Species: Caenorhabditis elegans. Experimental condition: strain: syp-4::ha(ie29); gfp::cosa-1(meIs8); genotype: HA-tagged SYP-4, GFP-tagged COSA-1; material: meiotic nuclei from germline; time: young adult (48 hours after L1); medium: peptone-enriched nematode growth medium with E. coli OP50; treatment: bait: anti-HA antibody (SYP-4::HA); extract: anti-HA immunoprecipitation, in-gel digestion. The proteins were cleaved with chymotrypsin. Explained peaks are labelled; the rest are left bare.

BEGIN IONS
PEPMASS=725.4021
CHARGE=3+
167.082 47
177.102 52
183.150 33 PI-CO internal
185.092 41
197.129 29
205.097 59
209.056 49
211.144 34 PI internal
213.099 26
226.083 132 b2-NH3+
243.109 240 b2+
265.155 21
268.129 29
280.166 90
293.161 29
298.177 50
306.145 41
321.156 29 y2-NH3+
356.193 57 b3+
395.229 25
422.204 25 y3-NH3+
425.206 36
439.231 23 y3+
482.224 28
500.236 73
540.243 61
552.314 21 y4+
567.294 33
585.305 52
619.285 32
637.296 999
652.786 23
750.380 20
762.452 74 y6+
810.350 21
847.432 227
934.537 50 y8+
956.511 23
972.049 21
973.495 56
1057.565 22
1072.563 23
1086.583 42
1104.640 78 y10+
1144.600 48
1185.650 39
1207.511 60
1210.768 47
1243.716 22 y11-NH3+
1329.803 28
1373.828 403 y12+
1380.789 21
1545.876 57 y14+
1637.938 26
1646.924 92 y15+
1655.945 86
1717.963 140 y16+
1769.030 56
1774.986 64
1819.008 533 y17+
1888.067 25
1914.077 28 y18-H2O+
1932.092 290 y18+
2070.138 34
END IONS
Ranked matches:
* NQITATGDIRGIATPIITRY 99%
Modifications: none
Chemical formula: C95H160N28O30
Theoretical neutral mass: 2173.1855 Da
Intensity explained: 45%
Bonds covered: 11 of 19
Protein: Uncharacterized protein R144.12 (R144.12, Q629J5)
Location: 293-312
Organism: Caenorhabditis elegans
Neutral mass: 2173.184 Da
Residues whose order the peaks leave open: N1-Q2, G7-D8, I9-R10, G11-I12, A13-T14, P15-I16, T18-Y20